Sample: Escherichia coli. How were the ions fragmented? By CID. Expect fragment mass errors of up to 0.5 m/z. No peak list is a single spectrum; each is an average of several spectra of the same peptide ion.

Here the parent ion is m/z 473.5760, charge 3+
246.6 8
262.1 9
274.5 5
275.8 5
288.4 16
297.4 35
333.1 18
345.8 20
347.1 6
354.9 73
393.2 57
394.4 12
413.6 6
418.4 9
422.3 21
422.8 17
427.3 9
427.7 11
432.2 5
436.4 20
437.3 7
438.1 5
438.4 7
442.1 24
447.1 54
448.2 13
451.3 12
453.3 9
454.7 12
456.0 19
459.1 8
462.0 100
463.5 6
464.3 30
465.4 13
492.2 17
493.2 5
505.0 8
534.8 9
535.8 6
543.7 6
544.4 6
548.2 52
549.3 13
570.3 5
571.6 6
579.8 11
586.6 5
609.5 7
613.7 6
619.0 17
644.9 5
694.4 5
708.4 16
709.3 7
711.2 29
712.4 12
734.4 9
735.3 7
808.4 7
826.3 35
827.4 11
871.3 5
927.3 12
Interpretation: RVHVTDYTNASR
Est. probability: 99%
Calculated monoisotopic mass: 1417.7062 Da
Residues the ladder does not order: R1-H3, S11-R12
Peak labels: 354.9 -> b6++, 393.2 -> b3, 447.1 -> y4, 548.2 -> y5, 826.3 -> y7, 297.4 -> b5++, 464.3 -> y8++, 711.2 -> y6, 436.4 -> b7++, 345.8 -> b6-H2O++, 333.1 -> y3, 492.2 -> b4, 708.4 -> b6, 448.2 -> y4 isotope, 549.3 -> y5 isotope, 394.4 -> b3 isotope, 927.3 -> y8, 827.4 -> y7 isotope, 427.3 -> b7-H2O++, 534.8 -> b9-H2O++, 262.1 -> y2, 246.6 -> b4++, 709.3 -> b6 isotope, 413.6 -> y7++, 613.7 -> b11-H2O++, 347.1 -> y6-H2O++, 543.7 -> b9++, 493.2 -> b4 isotope, 871.3 -> b7